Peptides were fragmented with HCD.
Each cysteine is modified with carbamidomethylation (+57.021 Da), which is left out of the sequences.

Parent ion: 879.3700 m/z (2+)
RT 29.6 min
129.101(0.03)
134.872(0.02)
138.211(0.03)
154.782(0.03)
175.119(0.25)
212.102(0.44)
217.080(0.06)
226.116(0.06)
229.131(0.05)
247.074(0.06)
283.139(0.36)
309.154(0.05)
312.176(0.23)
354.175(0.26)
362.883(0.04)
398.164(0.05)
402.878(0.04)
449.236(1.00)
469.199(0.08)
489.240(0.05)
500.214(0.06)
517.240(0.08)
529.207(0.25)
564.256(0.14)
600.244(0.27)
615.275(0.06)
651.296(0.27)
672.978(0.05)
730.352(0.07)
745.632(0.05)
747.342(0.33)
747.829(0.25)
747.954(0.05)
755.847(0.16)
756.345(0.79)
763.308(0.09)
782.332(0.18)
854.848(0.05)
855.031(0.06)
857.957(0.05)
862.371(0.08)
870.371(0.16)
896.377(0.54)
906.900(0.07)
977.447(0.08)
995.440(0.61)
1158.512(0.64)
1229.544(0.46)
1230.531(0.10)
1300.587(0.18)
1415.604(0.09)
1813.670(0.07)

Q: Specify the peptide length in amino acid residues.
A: A total of 15 residues.

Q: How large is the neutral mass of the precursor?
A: 1756.725 Da, which is the difference m/z − 1.00728 multiplied by 2.

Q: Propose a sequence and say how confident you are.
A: MDPNAAYVNMSN(+0.98)HHR - probable, 90%

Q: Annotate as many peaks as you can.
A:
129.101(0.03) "unknown"
134.872(0.02) "unknown"
138.211(0.03) "unknown"
154.782(0.03) "unknown"
175.119(0.25) "y(1)+"
212.102(0.44) "int(PN)"
217.080(0.06) "unknown"
226.116(0.06) "unknown"
229.131(0.05) "unknown"
247.074(0.06) "b(2)+"
283.139(0.36) "int(PNA)"
309.154(0.05) "unknown"
312.176(0.23) "y(2)+"
354.175(0.26) "int(PNAA)"
362.883(0.04) "unknown"
398.164(0.05) "int(DPNA)"
402.878(0.04) "unknown"
449.236(1.00) "y(3)+"
469.199(0.08) "unknown"
489.240(0.05) "unknown"
500.214(0.06) "unknown"
517.240(0.08) "int(PNAAY)"
529.207(0.25) "b(5)+"
564.256(0.14) "y(4)+"
600.244(0.27) "b(6)+"
615.275(0.06) "y(10)++"
651.296(0.27) "y(5)+"
672.978(0.05) "unknown"
730.352(0.07) "unknown"
745.632(0.05) "unknown"
747.342(0.33) "y(13)-H2O++"
747.829(0.25) "y(13)-NH3++"
747.954(0.05) "unknown"
755.847(0.16) "unknown"
756.345(0.79) "y(13)++"
763.308(0.09) "b(7)+"
782.332(0.18) "y(6)+"
854.848(0.05) "unknown"
855.031(0.06) "unknown"
857.957(0.05) "unknown"
862.371(0.08) "b(8)+"
870.371(0.16) "parent-H2O++"
896.377(0.54) "y(7)+"
906.900(0.07) "unknown"
977.447(0.08) "y(8)-H2O+"
995.440(0.61) "y(8)+"
1158.512(0.64) "y(9)+"
1229.544(0.46) "y(10)+"
1230.531(0.10) "unknown"
1300.587(0.18) "y(11)+"
1415.604(0.09) "unknown"
1813.670(0.07) "unknown"

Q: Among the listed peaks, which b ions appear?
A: b2, b5, b6, b7 and b8.

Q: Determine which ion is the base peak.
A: m/z 449.236 represents y(3)+, namely the last 3 residues (HHR), charge 1+.